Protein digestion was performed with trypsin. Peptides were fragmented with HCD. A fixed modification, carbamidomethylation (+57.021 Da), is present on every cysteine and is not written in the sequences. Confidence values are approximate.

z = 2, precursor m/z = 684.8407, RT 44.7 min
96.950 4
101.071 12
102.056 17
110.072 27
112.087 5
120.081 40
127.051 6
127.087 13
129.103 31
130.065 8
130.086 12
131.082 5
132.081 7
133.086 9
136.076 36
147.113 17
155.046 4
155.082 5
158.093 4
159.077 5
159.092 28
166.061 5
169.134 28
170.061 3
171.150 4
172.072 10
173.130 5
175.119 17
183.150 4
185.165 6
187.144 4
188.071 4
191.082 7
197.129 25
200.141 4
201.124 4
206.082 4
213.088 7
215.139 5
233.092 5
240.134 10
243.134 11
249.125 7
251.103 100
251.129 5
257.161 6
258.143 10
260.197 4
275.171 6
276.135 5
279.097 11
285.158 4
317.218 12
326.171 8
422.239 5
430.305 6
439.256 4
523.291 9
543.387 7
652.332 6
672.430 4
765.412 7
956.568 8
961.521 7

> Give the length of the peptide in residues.
Peptide length = 11 residues.

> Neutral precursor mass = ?
Multiplying (m/z − 1.00728) by 2 gives a neutral mass of 1367.667 Da.

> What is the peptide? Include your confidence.
DYEPVIETFQK
Confidence in the match: secure, 99%
Also possible: none

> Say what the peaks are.
101.071 (immonium Q), 102.056 (immonium E), 120.081 (immonium F), 129.103 (y1-H2O), 130.086 (y1-NH3), 136.076 (immonium Y), 147.113 (y1), 251.103 (a2), 257.161 (y2-H2O), 258.143 (y2-NH3), 275.171 (y2), 279.097 (b2), 326.171 (internal-EPV), 422.239 (y3), 439.256 (internal-EPVI), 523.291 (y4), 652.332 (y5), 765.412 (y6)

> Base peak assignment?
At m/z 251.103: a2, corresponding to the first 2 residues (DY), charge 1+, minus CO.